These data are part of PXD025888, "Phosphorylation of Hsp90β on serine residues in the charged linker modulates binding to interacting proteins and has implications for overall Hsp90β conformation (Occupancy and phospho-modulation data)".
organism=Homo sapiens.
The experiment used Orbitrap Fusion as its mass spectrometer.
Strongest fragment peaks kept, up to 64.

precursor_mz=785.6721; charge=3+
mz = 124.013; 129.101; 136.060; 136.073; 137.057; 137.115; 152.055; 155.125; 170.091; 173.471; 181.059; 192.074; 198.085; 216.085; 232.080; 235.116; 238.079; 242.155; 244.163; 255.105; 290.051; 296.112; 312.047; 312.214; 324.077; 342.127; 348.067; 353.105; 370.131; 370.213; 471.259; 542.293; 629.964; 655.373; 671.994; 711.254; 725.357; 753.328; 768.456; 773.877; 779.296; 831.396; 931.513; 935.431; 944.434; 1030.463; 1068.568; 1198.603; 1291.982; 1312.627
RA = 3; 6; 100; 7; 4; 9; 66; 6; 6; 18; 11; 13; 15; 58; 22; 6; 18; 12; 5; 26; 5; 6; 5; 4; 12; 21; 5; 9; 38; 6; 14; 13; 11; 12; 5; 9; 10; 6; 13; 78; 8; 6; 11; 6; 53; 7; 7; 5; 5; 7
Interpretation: S[Phospho]QGDPEDPHDEHYLLATQSK[Label:13C(6)15N(2)]
Conf.: 99%
Molecular formula: C90[13C]6H144N25[15N]2O40P; Mass error: +0.1 ppm; Explained intensity: 49%; Taxon: Homo sapiens; Precursor neutral mass: 2353.994 Da
What each peak is: y13++ at 773.877, y16++ at 944.434, b4-H3PO4 at 370.131, b3-H3PO4 at 255.105, int. DPE at 342.127, b2-H3PO4 at 198.085, y4 at 471.259, y5 at 542.293, y7 at 768.456, y6 at 655.373, y2 at 242.155, y8 at 931.513, y12++ at 725.357, y1-H2O at 137.115, b7-H3PO4 at 711.254, int. PHDEHY at 779.296, y18++ at 1030.463, y9 at 1068.568, Imm-Y at 136.073, y11 at 1312.627, y16-H2O++ at 935.431, y14++ at 831.396, int. PH at 235.116, y1 at 155.125, y3 at 370.213